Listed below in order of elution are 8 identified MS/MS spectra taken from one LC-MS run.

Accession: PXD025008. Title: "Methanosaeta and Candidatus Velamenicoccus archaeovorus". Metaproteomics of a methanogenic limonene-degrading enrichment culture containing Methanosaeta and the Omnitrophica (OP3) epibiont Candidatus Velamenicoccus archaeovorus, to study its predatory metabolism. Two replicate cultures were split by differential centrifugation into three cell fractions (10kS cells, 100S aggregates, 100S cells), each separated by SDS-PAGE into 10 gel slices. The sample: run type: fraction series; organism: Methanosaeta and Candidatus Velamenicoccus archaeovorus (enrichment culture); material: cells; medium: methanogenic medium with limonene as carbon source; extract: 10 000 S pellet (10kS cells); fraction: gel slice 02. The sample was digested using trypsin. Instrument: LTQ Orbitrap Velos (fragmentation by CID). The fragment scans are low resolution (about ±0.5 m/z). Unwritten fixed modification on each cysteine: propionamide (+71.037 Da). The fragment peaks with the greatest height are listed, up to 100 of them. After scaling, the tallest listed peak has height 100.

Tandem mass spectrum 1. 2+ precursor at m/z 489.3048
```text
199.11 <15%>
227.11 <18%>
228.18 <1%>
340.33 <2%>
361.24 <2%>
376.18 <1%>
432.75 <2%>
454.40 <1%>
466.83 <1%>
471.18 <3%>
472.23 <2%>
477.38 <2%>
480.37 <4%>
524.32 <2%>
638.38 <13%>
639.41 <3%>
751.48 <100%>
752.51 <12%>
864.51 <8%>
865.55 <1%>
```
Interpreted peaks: 361.24 = y3, 524.32 = y4, 638.38 = y5, 751.48 = y6, 864.51 = y7, 227.11 = b2, 340.33 = b3, 454.40 = b4, 199.11 = a2, 480.37 = precursor-18^2+, 639.41 = y5 isotope, 752.51 = y6 isotope, 865.55 = y7 isotope
Match: ILLNYTLK
P(correct): 0.99

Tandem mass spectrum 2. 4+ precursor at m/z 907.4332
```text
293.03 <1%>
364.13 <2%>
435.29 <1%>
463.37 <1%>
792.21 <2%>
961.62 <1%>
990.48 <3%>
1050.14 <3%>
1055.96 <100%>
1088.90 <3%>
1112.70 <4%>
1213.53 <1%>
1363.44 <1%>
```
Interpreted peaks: 1112.70 = y10, 990.48 = y27^3+, 1055.96 = y29^3+, 1088.90 = y30^3+, 364.13 = b3, 463.37 = b4
Match: YEAVPVSGVDNAAYYYSTYSEGKDEVPVSPNKK
P(correct): 0.90

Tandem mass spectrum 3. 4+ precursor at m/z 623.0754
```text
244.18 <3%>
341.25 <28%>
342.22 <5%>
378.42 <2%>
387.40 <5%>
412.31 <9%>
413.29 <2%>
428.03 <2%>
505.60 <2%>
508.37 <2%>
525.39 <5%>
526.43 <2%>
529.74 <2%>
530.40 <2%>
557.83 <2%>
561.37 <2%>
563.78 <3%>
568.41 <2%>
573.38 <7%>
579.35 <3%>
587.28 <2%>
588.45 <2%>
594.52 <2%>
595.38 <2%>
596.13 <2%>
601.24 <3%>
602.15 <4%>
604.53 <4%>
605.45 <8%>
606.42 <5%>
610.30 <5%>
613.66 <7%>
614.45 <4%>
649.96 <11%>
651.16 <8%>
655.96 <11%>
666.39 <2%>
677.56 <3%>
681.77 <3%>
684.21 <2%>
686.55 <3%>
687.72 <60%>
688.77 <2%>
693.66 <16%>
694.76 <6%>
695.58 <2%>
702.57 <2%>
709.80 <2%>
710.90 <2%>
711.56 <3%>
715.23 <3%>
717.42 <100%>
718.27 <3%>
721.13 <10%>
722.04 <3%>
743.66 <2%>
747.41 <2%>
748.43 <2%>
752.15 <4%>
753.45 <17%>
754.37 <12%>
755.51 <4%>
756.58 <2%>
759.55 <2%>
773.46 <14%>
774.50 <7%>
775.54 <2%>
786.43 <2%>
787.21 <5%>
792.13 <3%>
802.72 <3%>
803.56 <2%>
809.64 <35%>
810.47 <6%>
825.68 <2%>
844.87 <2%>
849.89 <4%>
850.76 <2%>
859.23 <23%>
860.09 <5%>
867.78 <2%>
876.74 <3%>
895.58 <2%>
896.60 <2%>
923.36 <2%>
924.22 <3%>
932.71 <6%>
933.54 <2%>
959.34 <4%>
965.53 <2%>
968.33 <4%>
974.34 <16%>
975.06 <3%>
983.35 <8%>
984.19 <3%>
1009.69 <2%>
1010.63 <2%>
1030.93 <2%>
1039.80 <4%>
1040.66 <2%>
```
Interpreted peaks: 244.18 = y2, 341.25 = y3, 412.31 = y4, 525.39 = y5, 773.46 = y7, 721.13 = y20^3+, 686.55 = b6, 809.64 = b15^2+, 859.23 = b16^2+, 983.35 = b18^2+, 413.29 = y4 isotope, 526.43 = y5 isotope, 774.50 = y7 isotope
Match: ITDISRPTTTDVSDDVFTIAPPK
P(correct): 0.99

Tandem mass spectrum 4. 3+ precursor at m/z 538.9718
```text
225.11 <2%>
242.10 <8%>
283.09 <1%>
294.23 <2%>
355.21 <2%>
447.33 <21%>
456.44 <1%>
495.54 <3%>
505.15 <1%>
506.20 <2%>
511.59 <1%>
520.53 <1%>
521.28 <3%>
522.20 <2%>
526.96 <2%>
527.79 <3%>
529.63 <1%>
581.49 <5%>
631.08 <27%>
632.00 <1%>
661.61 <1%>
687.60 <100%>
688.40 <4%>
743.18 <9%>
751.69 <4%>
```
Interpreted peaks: 294.23 = y2, 447.33 = y6^2+, 581.49 = y9^2+, 631.08 = y10^2+, 687.60 = y11^2+, 751.69 = y12^2+, 242.10 = b2, 355.21 = b3, 743.18 = y12-17^2+, 225.11 = b2-17
Match: LQIVAPVREWEFK
P(correct): 0.99

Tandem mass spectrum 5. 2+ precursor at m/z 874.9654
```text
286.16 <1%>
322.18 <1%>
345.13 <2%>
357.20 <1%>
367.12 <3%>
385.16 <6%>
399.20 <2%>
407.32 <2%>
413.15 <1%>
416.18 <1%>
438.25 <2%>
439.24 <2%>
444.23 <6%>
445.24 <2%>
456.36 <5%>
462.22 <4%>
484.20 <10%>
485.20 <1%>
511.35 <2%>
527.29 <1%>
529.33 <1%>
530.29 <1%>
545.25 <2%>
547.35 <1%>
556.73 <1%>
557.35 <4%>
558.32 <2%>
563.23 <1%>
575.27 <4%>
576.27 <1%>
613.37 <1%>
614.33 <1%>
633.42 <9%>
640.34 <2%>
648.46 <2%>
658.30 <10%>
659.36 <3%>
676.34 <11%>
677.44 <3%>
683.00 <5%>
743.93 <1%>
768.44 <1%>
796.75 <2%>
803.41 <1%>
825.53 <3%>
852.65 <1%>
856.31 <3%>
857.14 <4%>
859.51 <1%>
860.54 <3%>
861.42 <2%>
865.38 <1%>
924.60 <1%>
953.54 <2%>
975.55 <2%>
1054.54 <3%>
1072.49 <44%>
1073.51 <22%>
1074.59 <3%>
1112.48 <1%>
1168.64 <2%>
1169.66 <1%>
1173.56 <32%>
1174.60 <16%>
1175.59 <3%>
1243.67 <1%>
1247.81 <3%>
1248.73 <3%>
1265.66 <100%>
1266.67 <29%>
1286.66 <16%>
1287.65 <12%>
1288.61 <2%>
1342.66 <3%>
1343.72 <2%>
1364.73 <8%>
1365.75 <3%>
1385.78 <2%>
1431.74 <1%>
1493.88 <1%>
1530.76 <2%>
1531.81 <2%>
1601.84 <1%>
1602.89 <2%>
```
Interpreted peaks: 1054.54 = y9, 1168.64 = y10, 1265.66 = y11, 633.42 = y11^2+, 1364.73 = y12, 683.00 = y12^2+, 385.16 = b4, 484.20 = b5, 1342.66 = b13, 1248.73 = y11-17, 367.12 = b4-18, 456.36 = a5, 485.20 = b5 isotope, 1169.66 = y10 isotope, 1266.67 = y11 isotope, 1343.72 = b13 isotope, 1365.75 = y12 isotope
Match: VGVEVPNTQTSMVFLK
P(correct): 0.99

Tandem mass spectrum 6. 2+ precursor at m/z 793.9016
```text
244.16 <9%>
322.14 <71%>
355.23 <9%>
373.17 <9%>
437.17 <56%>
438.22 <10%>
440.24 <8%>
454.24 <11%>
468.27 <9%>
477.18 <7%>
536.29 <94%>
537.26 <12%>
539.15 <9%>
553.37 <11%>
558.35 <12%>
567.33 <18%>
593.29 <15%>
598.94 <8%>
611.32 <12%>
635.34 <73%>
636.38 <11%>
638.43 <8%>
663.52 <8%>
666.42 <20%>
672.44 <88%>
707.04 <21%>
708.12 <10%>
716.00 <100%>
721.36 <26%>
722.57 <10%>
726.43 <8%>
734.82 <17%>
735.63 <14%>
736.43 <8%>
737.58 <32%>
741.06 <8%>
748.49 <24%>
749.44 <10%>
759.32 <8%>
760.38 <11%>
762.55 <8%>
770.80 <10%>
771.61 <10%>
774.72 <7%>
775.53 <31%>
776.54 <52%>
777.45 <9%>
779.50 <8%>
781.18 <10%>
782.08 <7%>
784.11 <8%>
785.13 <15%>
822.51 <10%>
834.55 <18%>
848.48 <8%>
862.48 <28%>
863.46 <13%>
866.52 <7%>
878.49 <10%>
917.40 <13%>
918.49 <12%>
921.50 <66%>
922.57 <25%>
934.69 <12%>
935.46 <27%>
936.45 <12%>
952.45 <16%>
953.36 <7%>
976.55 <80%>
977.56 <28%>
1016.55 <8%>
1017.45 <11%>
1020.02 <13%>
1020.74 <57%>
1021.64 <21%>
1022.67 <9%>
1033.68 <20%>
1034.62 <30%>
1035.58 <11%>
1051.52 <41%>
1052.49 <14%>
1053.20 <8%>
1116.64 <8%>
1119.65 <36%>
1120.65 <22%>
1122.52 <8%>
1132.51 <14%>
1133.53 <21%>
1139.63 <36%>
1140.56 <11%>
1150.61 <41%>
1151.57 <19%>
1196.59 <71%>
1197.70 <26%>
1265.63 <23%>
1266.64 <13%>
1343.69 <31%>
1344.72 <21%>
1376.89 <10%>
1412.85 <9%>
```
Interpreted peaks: 322.14 = y2, 437.17 = y3, 536.29 = y4, 635.34 = y5, 748.49 = y6, 862.48 = y7, 976.55 = y8, 1139.63 = y9, 1196.59 = y10, 598.94 = y10^2+, 1343.69 = y11, 672.44 = y11^2+, 716.00 = y12^2+, 244.16 = b3, 611.32 = b6, 952.45 = b9, 1051.52 = b10, 1150.61 = b11, 1265.63 = b12, 373.17 = b4-18, 593.29 = b6-18, 935.46 = b9-17, 1132.51 = b11-18, 1133.53 = b11-17, 785.13 = precursor-18^2+, 438.22 = y3 isotope, 537.26 = y4 isotope, 636.38 = y5 isotope, 749.44 = y6 isotope, 863.46 = y7 isotope, 936.45 = b9-17 isotope, 953.36 = b9 isotope, 977.56 = y8 isotope, 1052.49 = b10 isotope, 1140.56 = y9 isotope, 1151.57 = b11 isotope, 1197.70 = y10 isotope, 1266.64 = b12 isotope, 1344.72 = y11 isotope
Match: GVSFGYNNLVVDFR
P(correct): 0.99

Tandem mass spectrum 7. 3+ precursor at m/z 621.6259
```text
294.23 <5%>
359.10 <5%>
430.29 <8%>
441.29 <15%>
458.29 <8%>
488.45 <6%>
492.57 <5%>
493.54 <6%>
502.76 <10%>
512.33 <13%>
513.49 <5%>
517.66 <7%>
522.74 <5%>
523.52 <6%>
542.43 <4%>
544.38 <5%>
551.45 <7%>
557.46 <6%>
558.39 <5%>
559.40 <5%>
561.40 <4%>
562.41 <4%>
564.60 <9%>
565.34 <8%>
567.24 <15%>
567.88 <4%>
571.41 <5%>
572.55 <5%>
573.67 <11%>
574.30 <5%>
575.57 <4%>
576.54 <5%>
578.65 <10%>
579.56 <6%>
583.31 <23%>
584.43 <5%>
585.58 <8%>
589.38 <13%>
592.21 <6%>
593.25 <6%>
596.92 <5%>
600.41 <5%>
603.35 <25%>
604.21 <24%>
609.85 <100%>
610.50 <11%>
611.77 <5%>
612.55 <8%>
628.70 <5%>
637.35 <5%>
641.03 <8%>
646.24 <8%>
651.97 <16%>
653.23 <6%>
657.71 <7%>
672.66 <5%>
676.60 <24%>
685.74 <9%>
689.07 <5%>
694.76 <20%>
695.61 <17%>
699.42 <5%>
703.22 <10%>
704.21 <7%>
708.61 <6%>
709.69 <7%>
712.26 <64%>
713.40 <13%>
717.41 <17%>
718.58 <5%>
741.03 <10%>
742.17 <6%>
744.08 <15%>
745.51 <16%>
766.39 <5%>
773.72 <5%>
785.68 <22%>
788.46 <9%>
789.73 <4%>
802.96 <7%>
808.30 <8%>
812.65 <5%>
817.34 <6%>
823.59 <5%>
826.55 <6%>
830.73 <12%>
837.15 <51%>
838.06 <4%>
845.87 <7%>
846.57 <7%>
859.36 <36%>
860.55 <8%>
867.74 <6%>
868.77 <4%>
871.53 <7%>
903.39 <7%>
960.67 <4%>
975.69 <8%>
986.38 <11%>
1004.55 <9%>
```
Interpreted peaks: 294.23 = y2, 441.29 = y3, 512.33 = y4, 583.31 = y5, 712.26 = y6, 859.36 = y7, 573.67 = y10^2+, 359.10 = b4, 458.29 = b5, 589.38 = b6, 646.24 = b7, 717.41 = b8, 788.46 = b9, 903.39 = b10, 1004.55 = b11, 502.76 = b11^2+, 641.03 = b13^2+, 676.60 = b14^2+, 785.68 = b16^2+, 837.15 = y16-18^2+, 430.29 = y7^2+ or a5, 513.49 = y4 isotope, 584.43 = y5 isotope, 713.40 = y6 isotope, 718.58 = b8 isotope, 860.55 = y7 isotope
Match: ATGEVMGAADTFEAAFFK
P(correct): 0.99

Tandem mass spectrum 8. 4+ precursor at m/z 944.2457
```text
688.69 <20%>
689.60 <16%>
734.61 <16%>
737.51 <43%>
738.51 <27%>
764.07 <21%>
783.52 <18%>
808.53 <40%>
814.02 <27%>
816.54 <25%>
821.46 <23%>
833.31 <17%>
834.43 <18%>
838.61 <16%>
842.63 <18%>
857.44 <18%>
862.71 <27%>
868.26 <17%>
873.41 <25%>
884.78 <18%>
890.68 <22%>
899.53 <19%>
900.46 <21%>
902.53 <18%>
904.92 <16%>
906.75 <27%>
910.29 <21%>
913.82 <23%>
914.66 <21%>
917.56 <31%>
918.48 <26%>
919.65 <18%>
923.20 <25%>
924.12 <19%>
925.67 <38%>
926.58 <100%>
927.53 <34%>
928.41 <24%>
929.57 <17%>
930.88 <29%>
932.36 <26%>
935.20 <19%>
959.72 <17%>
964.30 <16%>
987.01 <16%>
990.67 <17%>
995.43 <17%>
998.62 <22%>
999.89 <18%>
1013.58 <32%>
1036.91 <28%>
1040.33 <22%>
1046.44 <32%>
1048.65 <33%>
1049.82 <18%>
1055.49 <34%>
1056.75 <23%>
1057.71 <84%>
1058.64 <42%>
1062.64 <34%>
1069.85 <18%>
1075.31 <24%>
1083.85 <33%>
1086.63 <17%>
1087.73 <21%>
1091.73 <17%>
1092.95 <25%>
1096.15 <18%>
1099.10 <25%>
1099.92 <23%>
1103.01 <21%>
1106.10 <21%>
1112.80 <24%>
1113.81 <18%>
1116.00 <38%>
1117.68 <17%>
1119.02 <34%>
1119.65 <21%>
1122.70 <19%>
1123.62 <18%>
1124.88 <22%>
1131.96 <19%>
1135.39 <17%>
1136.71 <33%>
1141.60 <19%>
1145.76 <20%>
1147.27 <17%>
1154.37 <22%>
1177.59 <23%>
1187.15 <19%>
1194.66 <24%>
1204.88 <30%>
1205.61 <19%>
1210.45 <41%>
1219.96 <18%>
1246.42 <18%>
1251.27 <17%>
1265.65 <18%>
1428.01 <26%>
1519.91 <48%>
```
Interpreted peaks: 737.51 = y6, 808.53 = y7, 1194.66 = y11, 1265.65 = y12, 925.67 = y20^2+, 1046.44 = y22^2+, 816.54 = b8, 917.56 = b9, 842.63 = b16^2+, 906.75 = b17^2+, 998.62 = b19^2+, 1055.49 = b20^2+, 1083.85 = b21^2+, 899.53 = b9-18, 738.51 = y6 isotope
Match: VTDKGSDLTPTLIDQVQIAIGGTGGAAASDIAWAGLYK
P(correct): 0.90